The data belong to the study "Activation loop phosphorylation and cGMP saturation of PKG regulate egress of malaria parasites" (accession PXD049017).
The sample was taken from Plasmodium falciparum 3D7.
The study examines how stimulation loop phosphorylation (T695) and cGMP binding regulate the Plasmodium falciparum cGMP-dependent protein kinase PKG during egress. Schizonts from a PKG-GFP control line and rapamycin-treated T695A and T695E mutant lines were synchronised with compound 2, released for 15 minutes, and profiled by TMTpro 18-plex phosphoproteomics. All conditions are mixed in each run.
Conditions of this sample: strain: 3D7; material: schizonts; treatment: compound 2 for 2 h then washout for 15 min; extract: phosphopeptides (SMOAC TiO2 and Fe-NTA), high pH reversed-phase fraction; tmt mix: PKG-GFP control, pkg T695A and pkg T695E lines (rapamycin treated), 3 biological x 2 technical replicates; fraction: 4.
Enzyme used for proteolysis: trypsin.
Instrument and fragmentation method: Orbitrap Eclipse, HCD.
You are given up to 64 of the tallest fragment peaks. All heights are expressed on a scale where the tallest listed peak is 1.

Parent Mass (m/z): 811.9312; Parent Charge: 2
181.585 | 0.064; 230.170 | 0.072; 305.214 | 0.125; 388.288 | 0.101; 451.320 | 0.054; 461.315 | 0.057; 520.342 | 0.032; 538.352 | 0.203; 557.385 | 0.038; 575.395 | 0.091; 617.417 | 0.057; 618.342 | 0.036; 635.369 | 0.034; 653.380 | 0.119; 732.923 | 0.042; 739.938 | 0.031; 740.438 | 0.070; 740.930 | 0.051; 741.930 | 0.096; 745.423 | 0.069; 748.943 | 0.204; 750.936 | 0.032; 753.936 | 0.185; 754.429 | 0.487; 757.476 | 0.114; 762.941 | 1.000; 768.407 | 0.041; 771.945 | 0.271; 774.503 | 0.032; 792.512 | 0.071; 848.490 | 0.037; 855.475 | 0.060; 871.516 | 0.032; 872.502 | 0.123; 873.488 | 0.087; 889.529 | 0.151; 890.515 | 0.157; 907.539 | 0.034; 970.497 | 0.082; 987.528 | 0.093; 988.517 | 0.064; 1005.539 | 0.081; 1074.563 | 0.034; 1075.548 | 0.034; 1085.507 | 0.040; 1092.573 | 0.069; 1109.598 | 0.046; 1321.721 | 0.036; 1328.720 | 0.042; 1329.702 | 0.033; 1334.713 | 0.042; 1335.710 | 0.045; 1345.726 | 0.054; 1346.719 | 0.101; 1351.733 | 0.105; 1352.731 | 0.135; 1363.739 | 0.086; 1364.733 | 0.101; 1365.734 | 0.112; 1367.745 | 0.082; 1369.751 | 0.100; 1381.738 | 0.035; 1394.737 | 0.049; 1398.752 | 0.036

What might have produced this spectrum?
1. [+304.2071]-RRGT[+79.9663]DDSK[+304.2071]	0.99

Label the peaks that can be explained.
451.32 (y_1), 538.35 (y_2), 653.38 (y_3), 768.41 (y_4), 461.32 (b_1), 617.42 (b_2), 1085.51 (b_6), 520.34 (y_2-18), 635.37 (y_3-18), 757.48 (b_4-98), 872.50 (b_5-98), 987.53 (b_6-98), 1074.56 (b_7-98), 762.94 (precursor-98^2), 305.21 (tag ion)